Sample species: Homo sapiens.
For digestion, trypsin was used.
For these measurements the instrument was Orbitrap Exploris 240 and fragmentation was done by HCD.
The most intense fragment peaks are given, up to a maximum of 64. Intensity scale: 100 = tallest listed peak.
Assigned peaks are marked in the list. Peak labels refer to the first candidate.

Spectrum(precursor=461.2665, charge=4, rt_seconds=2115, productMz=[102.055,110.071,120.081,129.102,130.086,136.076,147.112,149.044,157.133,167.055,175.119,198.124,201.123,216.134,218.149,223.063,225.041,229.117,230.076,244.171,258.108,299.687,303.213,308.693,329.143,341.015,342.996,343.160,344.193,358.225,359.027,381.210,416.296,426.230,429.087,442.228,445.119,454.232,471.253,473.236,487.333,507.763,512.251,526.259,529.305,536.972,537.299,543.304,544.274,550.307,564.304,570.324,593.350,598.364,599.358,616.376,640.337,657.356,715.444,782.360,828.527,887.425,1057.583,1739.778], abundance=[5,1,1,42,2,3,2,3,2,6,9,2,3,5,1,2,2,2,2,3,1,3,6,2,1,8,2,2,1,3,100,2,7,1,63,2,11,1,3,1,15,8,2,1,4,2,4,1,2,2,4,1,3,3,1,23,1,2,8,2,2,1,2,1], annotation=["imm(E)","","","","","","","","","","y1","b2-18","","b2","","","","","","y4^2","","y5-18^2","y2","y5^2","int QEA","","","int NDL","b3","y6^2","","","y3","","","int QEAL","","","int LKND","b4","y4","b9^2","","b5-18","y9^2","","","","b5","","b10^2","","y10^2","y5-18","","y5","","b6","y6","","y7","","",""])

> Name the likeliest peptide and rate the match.
SKQEALKNDLVEALKR (almost certain, 98%)

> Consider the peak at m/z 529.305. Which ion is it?
m/z 529.305 is y9^2: the last 9 residues (NDLVEALKR), charge 2+.